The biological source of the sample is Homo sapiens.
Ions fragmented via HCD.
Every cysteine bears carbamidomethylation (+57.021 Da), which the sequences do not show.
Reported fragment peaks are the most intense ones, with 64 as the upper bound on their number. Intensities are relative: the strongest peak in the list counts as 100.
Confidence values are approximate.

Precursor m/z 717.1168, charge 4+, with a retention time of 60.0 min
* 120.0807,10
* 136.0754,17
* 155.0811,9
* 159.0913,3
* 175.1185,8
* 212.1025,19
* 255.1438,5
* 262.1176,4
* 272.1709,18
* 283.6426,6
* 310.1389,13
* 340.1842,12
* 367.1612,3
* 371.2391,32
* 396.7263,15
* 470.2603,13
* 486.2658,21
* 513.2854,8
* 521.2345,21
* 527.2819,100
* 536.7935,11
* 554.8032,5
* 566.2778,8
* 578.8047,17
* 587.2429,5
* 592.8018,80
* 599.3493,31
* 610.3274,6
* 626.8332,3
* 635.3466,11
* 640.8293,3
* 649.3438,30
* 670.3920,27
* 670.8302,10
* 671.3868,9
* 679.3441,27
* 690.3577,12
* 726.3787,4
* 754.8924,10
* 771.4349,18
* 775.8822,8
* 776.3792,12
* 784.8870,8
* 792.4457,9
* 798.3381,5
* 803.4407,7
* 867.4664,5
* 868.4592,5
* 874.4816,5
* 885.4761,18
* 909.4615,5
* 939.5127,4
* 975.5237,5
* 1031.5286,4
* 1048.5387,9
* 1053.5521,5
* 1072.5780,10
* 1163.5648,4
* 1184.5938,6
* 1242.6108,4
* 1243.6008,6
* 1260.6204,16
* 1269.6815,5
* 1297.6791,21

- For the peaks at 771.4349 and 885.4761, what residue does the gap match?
  It works out to 114.0412, which fits asparagine (N) (residue mass 114.0429).

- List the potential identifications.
  RGTNHLLFNMLPGGPPDYNTALDVPR (prob. 99%)

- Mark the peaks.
  - F immonium, 120.0807
- Y immonium, 136.0754
- int. PG, 155.0811
- y(1), 175.1185
- int. PGG, 212.1025
- y(2)-NH3, 255.1438
- int. FN, 262.1176
- y(2), 272.1709
- b(5)++, 283.6426
- int. PPD, 310.1389
- b(6)++, 340.1842
- int. GPPD, 367.1612
- y(3), 371.2391
- b(7)++, 396.7263
- b(8)++, 470.2603
- y(4), 486.2658
- int. PGGPPD, 521.2345
- b(9)++, 527.2819
- b(5), 566.2778
- int. PPDYN, 587.2429
- b(10)++, 592.8018
- y(5), 599.3493
- b(11)-NH3++, 640.8293
- b(11)++, 649.3438
- y(6), 670.3920
- y(12)-NH3++, 670.8302
- y(12)++, 679.3441
- b(13)++, 726.3787
- b(14)++, 754.8924
- y(7), 771.4349
- y(15)-H2O++, 775.8822
- y(15)-NH3++, 776.3792
- y(15)++, 784.8870
- b(7), 792.4457
- y(8)-H2O, 867.4664
- y(8), 885.4761
- b(17)++, 909.4615
- b(8), 939.5127
- y(9), 1048.5387
- b(9), 1053.5521
- y(10), 1163.5648
- b(10), 1184.5938
- y(11)-H2O, 1242.6108
- y(11)-NH3, 1243.6008
- y(11), 1260.6204
- a(11), 1269.6815
- b(11), 1297.6791